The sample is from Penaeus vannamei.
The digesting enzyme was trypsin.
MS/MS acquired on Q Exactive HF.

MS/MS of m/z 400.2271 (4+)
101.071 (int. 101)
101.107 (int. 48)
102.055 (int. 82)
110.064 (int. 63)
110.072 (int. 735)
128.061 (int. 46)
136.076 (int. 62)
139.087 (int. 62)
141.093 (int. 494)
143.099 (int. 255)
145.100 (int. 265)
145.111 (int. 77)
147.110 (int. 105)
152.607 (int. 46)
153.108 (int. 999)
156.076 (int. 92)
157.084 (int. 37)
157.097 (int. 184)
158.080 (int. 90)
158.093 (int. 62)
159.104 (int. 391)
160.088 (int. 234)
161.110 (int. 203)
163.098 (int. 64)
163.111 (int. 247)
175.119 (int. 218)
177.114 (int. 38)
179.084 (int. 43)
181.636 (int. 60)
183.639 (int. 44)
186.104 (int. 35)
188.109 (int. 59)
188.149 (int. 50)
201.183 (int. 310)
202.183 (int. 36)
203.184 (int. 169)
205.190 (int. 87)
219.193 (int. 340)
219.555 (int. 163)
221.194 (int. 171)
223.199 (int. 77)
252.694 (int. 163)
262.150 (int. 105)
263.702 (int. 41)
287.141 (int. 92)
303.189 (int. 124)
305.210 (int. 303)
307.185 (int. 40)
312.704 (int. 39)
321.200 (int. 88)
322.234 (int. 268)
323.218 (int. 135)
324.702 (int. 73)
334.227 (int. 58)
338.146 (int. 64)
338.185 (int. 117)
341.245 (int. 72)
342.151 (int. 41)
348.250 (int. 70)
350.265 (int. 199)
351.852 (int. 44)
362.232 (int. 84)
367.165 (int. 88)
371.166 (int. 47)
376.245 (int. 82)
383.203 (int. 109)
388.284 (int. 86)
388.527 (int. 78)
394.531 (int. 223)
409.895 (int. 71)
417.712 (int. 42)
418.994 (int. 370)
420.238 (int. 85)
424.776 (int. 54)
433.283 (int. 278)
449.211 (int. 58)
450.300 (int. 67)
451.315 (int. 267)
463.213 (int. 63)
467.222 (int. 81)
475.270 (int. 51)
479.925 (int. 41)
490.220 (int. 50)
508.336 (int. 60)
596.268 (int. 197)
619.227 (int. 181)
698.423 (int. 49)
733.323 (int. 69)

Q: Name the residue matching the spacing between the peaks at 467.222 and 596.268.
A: The difference is 129.046, which corresponds to glutamate (E), residue mass 129.043.

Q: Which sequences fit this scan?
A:
  [iTRAQ8plex]-QK[iTRAQ8plex]HEEYR (very high, 98%)

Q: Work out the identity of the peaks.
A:
110.07 imm. H
305.21 tag ion
433.28 b2^2+
175.12 y1
596.27 y4
338.19 y2
101.07 imm. Q
367.17 y5^2+
102.06 imm. E
467.22 y3
733.32 y5
158.09 y1-17
136.08 imm. Y
449.21 y3-18
424.78 b2-17^2+
475.27 b6^3+